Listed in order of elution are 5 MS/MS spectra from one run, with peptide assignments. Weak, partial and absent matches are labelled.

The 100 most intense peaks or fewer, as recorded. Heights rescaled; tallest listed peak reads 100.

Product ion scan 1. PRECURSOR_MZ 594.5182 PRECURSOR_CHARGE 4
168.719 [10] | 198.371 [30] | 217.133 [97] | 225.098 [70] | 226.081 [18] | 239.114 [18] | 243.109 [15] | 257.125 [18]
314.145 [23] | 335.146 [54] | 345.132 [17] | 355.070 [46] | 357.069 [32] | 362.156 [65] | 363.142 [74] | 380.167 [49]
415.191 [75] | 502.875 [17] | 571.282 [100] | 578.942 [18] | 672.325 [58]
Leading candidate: QNHPFSSSNTHGAGSGHTGVTGTH
Est. probability: 90%
PTMs: none; Cleavages seen: 8 of 23; Protein: Uncharacterized protein (SMACR_08340, A0A8S8ZIX7); Organism: Sordaria macrospora
Fragment matches:
* 571.282 = y6
* 415.191 = y4
* 363.142 = b3-NH3
* 225.098 = b2-H2O
* 362.156 = b3-H2O
* 672.325 = y7
* 380.167 = b3
* 314.145 = y3
* 239.114 = b4^2
* 257.125 = y2
* 226.081 = b2-NH3
* 243.109 = b2

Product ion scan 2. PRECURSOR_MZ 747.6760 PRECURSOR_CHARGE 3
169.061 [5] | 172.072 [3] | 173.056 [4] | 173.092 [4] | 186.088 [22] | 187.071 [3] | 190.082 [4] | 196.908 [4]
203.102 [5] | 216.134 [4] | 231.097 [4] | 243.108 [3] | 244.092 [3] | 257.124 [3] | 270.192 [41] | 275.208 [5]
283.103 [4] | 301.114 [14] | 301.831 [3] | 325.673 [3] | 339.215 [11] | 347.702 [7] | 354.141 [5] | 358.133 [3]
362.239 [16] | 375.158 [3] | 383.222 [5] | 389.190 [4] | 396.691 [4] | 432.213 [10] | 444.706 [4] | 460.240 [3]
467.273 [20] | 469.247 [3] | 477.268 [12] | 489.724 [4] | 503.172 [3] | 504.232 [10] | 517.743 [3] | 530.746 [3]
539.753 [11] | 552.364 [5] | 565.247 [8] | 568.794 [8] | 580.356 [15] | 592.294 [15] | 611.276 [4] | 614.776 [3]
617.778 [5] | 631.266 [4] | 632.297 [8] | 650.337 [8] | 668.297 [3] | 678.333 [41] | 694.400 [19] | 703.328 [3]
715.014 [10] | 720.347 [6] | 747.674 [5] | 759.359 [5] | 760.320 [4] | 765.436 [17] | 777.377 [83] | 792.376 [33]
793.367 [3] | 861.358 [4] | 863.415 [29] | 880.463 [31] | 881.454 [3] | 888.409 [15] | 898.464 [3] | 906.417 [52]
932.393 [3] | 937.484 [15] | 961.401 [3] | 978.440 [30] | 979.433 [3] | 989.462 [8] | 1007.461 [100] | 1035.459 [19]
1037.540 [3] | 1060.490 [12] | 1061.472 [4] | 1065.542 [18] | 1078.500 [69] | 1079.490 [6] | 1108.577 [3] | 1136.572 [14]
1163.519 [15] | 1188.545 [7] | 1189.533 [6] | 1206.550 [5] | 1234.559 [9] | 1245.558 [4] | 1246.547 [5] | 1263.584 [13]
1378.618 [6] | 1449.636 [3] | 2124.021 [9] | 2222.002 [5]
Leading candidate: RLS[Phospho]QINADGQATEGQDDSKK
Est. probability: 98%
PTMs: phosphorylation on S3; Cleavages seen: 16 of 19; Protein: SIP5 protein (SMACR_03305, A0A8S9A3K6); Organism: Sordaria macrospora
Fragment matches:
* 1007.461 = y9
* 777.377 = y7
* 1078.500 = y10
* 906.417 = y8
* 270.192 = b2
* 678.333 = b5
* 792.376 = b6
* 880.463 = b8-H3PO4
* 978.440 = b8
* 863.415 = b7
* 186.088 = internal NA
* 467.273 = b4-H3PO4
* 694.400 = b6-H3PO4
* 1035.459 = b9
* 1065.542 = b10-H3PO4
* 765.436 = b7-H3PO4
* 362.239 = y3
* 1163.519 = b10
* 937.484 = b9-H3PO4
* 592.294 = y5
* 580.356 = b5-H3PO4
* 888.409 = y8-H2O
* 301.114 = internal NAD
* 1136.572 = b11-H3PO4
* 1263.584 = y12
* 1060.490 = y10-H2O
* 477.268 = y4
* 339.215 = b3-H3PO4
* 539.753 = y10^2
* 715.014 = precursor-H3PO4^3
* 504.232 = y9^2
* 432.213 = b7^2
* 1234.559 = b11
* 568.794 = b11-H3PO4^2
* 632.297 = y12^2
* 650.337 = a5
* 989.462 = y9-H2O
* 565.247 = b4
* 1188.545 = y11-H2O
* 347.702 = b6-H3PO4^2
* 1378.618 = y13
* 720.347 = y6
* 1189.533 = y11-NH3
* 203.102 = internal TE-CO
* 747.674 = precursor^3
* 1246.547 = y12-NH3
* 759.359 = y7-H2O
* 383.222 = b7-H3PO4^2
* 275.208 = y2
* 1206.550 = y11
* 617.778 = b11^2
* 173.056 = internal DG
* 389.190 = y7^2
* 489.724 = b8^2
* 1245.558 = y12-H2O
* 231.097 = internal TE
* 216.134 = internal SK
* 173.092 = internal AT
* 444.706 = y8-H2O^2
* 396.691 = b6^2
* 1061.472 = y10-NH3
* 244.092 = internal QD
* 469.247 = b9-H3PO4^2
* 187.071 = internal AD
* 358.133 = internal NADG
* 530.746 = y10-H2O^2
* 961.401 = b8-NH3
* 460.240 = y4-NH3
* 1449.636 = y14
* 668.297 = b12^2
* 703.328 = y6-NH3
* 257.124 = internal GQA

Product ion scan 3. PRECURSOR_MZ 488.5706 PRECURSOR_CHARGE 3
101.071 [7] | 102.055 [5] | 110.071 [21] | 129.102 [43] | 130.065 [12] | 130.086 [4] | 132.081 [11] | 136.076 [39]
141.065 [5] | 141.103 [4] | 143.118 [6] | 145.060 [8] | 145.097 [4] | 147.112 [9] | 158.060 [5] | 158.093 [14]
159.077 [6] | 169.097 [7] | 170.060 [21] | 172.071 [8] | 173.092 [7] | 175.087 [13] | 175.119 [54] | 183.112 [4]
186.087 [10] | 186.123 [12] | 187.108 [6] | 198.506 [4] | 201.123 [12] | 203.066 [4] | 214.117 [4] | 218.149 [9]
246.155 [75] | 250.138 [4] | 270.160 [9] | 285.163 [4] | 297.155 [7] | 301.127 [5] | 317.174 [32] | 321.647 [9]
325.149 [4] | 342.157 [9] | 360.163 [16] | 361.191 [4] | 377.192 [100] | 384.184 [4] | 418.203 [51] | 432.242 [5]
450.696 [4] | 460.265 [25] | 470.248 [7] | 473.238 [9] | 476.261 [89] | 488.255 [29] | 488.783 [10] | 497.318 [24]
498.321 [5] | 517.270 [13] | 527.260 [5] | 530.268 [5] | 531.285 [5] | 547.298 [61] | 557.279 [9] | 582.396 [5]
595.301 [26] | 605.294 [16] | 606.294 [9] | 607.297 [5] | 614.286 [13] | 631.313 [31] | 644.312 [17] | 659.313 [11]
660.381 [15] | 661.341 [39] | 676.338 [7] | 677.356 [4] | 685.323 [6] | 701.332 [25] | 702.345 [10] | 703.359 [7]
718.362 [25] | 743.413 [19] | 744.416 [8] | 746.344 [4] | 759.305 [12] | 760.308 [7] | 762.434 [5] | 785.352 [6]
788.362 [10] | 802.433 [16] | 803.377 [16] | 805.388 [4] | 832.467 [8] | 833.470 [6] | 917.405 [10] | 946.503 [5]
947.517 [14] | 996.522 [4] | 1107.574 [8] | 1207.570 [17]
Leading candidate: WKGTADSGNAVW[Oxidation]R
Est. probability: 70%
Close rivals: none of these - 30%
Fragment matches:
* 377.192 = y2
* 476.261 = y3
* 547.298 = y4
* 175.119 = y1
* 661.341 = y5
* 718.362 = y6
* 701.332 = y6-NH3
* 644.312 = y5-NH3
* 360.163 = y2-NH3
* 803.377 = b8
* 158.093 = b2^2
* 659.313 = b6
* 788.362 = y7-NH3
* 917.405 = b9
* 321.647 = b6-NH3^2
* 785.352 = b8-H2O
* 530.268 = y4-NH3
* 527.260 = b5-NH3
* 805.388 = y7
* 746.344 = b7
* 450.696 = b9-NH3^2

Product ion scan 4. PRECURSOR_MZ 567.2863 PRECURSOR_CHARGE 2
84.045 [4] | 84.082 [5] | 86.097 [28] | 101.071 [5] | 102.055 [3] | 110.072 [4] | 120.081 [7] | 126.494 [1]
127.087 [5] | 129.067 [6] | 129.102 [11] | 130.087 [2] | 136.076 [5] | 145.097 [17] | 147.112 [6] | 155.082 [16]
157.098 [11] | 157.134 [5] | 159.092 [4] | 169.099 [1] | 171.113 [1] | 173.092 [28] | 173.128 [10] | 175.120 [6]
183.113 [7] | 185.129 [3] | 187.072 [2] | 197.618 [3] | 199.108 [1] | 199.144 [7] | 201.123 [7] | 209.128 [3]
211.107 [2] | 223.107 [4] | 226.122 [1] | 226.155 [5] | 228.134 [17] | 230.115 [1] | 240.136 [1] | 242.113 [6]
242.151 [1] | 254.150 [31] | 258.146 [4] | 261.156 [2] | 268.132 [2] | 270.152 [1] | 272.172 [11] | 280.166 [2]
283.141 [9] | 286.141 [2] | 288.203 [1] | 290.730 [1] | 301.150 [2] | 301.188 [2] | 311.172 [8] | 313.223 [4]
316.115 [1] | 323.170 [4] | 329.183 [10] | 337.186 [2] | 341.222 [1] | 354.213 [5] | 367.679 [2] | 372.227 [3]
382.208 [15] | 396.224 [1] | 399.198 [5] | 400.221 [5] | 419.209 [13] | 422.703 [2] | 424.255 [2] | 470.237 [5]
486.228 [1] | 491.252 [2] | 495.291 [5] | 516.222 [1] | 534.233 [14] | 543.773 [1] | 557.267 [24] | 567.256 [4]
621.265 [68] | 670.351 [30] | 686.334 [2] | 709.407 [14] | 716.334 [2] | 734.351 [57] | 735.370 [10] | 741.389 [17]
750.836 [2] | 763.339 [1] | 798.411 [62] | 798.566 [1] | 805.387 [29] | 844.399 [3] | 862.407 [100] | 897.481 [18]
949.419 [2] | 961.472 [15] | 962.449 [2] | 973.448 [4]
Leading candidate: ATVGALSDM[Oxidation]PR
Est. probability: 99%
PTMs: oxidation on M9; Cleavages seen: 8 of 10; Protein: Uncharacterized protein (SMACR_01351, A0A8S8ZR45); Organism: Sordaria macrospora
Fragment matches:
* 862.407 = b9
* 621.265 = y5
* 798.411 = y8-CH4SO
* 734.351 = y6
* 254.150 = b3-H2O
* 670.351 = y6-CH4SO
* 805.387 = y7
* 86.097 = L/I immonium
* 173.092 = b2
* 557.267 = y5-CH4SO
* 897.481 = y9-CH4SO
* 741.389 = y7-CH4SO
* 145.097 = a2
* 228.134 = internal VGA
* 155.082 = b2-H2O
* 961.472 = y9
* 382.208 = b5-H2O
* 534.233 = y4
* 419.209 = y3
* 129.102 = internal VG-CO
* 157.098 = internal VG
* 272.172 = y2
* 173.128 = internal TV-CO
* 329.183 = b4
* 311.172 = b4-H2O
* 201.123 = internal TV
* 183.113 = internal TV-H2O
* 175.120 = y1
* 129.067 = internal GA
* 470.237 = y4-CH4SO
* 101.071 = internal GA-CO
* 157.134 = internal AL-CO
* 495.291 = b6-H2O
* 400.221 = b5
* 258.146 = internal TVG
* 185.129 = internal AL
* 372.227 = a5
* 367.679 = y6^2
* 716.334 = y6-H2O
* 301.188 = a4
* 422.703 = y8-H2O^2
* 242.151 = internal GAL
* 516.222 = y4-H2O
* 240.136 = internal TVG-H2O

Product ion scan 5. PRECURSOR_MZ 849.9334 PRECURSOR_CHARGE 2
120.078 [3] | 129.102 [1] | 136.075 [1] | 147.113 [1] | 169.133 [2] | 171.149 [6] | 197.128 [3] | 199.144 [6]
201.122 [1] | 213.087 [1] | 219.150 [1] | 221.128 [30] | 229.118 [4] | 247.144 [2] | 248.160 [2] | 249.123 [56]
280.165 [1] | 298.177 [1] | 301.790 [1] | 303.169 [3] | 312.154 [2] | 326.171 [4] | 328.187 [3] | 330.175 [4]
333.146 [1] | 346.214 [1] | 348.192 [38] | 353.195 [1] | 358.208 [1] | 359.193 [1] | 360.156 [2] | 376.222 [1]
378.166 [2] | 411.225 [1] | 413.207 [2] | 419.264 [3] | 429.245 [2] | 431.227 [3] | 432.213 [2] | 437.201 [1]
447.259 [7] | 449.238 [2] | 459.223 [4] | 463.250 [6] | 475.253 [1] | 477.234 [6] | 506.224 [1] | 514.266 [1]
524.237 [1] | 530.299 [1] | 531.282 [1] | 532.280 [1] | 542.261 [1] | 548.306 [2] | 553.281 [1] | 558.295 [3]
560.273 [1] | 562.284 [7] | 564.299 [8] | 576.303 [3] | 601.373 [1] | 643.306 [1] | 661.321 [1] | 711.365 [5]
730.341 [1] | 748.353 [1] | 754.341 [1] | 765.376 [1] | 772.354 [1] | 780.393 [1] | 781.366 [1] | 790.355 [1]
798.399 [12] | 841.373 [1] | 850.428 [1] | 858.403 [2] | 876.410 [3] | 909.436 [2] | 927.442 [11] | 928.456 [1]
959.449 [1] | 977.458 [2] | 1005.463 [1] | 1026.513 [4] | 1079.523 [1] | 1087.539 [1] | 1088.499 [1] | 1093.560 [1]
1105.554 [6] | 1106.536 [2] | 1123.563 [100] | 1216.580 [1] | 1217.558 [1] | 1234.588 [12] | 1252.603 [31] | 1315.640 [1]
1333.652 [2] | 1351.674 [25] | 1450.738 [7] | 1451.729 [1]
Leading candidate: TFVVEPVESFTSQTK
Est. probability: 99%
PTMs: none; Cleavages seen: 13 of 14; Protein: Amidase domain-containing protein (SMACR_07005, A0A8S8ZT19); Organism: Sordaria macrospora
Fragment matches:
* 1123.563 = y10
* 249.123 = b2
* 348.192 = b3
* 1252.603 = y11
* 221.128 = a2
* 1351.674 = y12
* 798.399 = y7
* 1234.588 = y11-H2O
* 927.442 = y8
* 564.299 = y5
* 562.284 = y10^2
* 447.259 = b4
* 1450.738 = y13
* 199.144 = internal VV
* 463.250 = y4
* 1105.554 = y10-H2O
* 171.149 = internal VV-CO
* 711.365 = y6
* 1026.513 = y9
* 229.118 = internal VE
* 326.171 = internal VEP
* 576.303 = b5
* 558.295 = b5-H2O
* 419.264 = a4
* 197.128 = internal PV
* 328.187 = internal VVE
* 169.133 = internal PV-CO
* 548.306 = a5
* 1106.536 = y10-NH3
* 429.245 = b4-H2O
* 247.144 = internal FV
* 248.160 = y2
* 909.436 = y8-H2O
* 1333.652 = y12-H2O
* 661.321 = internal PVESFT
* 201.122 = internal VE-CO
* 346.214 = internal FVV
* 219.150 = internal FV-CO
* 129.102 = y1-H2O
* 780.393 = y7-H2O
* 147.113 = y1
* 359.193 = y3-NH3
* 553.281 = y10-H2O^2
* 358.208 = y3-H2O
* 376.222 = y3
* 781.366 = y7-NH3
* 560.273 = internal PVESF
* 1451.729 = y13 M+1
* 475.253 = internal FVVE

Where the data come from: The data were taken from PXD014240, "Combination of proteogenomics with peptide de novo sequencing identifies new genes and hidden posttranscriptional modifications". Derived from Sordaria macrospora. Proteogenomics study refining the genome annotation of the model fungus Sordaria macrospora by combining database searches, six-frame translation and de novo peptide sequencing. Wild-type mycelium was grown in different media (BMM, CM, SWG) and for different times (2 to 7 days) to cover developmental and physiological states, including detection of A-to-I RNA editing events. Peptides were produced with trypsin as the protease.